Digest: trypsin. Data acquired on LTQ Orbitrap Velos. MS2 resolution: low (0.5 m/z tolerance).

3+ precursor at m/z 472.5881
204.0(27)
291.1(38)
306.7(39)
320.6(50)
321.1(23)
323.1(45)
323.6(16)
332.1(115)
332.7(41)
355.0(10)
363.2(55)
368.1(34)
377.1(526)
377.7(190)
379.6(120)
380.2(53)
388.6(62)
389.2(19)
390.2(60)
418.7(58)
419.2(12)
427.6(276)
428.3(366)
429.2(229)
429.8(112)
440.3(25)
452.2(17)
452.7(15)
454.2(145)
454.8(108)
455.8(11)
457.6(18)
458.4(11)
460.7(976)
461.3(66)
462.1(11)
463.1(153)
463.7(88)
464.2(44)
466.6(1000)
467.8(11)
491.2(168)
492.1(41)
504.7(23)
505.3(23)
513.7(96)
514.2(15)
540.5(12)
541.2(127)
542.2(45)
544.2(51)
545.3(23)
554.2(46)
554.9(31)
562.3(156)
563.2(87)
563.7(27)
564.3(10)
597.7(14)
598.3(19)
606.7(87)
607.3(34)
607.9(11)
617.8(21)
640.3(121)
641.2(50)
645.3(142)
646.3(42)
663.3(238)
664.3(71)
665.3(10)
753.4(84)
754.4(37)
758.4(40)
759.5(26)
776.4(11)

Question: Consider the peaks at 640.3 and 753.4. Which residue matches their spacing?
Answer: The gap comes to 113.1. The residue that fits is leucine or isoleucine (L/I), residue mass 113.1.

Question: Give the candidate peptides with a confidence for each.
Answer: DRGPDVLTATVSGK (confident)

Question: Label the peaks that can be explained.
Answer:
204.0  y2
291.1  y3
332.1  y7 2+
377.1  b7 2+
390.2  y4
427.6  b8 2+
454.2  b9-H2O 2+
463.1  b9 2+
466.6  parent-H2O 3+
491.2  y5
492.1  y5 isotope
513.7  b10 2+
541.2  b5
542.2  b5 isotope
562.3  y6
606.7  b12 2+
640.3  b6
641.2  b6 isotope
645.3  y7-H2O
663.3  y7
664.3  y7 isotope
753.4  b7
754.4  b7 isotope
758.4  y8-H2O
776.4  y8

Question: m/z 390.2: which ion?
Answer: Identity of m/z 390.2: y4 - the last 4 residues (VSGK), charge 1+.

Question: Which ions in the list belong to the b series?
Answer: b5, b6, b7, b8, b9, b10 and b12.